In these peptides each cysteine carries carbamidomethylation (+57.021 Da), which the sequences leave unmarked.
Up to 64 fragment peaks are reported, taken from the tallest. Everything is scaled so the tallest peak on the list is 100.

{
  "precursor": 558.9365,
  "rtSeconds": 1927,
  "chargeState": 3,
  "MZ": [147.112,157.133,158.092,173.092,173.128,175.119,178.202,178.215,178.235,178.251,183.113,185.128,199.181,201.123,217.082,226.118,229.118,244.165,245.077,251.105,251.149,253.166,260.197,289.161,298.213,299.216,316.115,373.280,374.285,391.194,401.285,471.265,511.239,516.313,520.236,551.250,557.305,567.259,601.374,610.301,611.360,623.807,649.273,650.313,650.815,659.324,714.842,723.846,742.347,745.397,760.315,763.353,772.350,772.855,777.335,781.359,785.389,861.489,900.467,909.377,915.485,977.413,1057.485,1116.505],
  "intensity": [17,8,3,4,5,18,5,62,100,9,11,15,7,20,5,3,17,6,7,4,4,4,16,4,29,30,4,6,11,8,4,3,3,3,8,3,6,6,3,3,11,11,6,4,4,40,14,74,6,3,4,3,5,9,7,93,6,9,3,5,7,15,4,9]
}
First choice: LDEALRAEQEESER (secure)
Elemental formula: C67H111N21O29 | Explained intensity: 49% | Stretches of unproven order: A7-E8, S12-E13
Peak assignments: {"internal AL-CO": 157.133, "y1-NH3": 158.092, "y1": 175.119, "internal AL": 185.128, "a2": 201.123, "internal ES": 217.082, "b2": 229.118, "internal DE": 245.077, "internal DEA": 316.115, "y3": 391.194, "y4": 520.236, "y9++": 567.259, "y10++": 623.807, "y5": 649.273, "y11-H2O++": 650.313, "y11-NH3++": 650.815, "y11++": 659.324, "y12-H2O++": 714.842, "y12++": 723.846, "y6-NH3": 760.315, "y13-H2O++": 772.350, "y13-NH3++": 772.855, "y6": 777.335, "y13++": 781.359, "y8": 977.413, "y9-NH3": 1116.505}

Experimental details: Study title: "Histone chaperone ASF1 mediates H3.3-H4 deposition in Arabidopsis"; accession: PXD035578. The material is from Arabidopsis thaliana. The study asks whether the Arabidopsis histone chaperone ASF1 works with the HIRA (H3.3) or CAF-1 (H3.1) deposition pathway. Immunoprecipitation-mass spectrometry of tagged ASF1A and ASF1B from inflorescences identified interacting proteins, alongside genetic, chromatin and transcriptomic analyses of asf1 mutants. Recorded for this sample: strain: Col-0; method: IP-MS, 140 min gradient, Orbitrap. Proteolytic enzyme: trypsin. How were the ions fragmented? By HCD.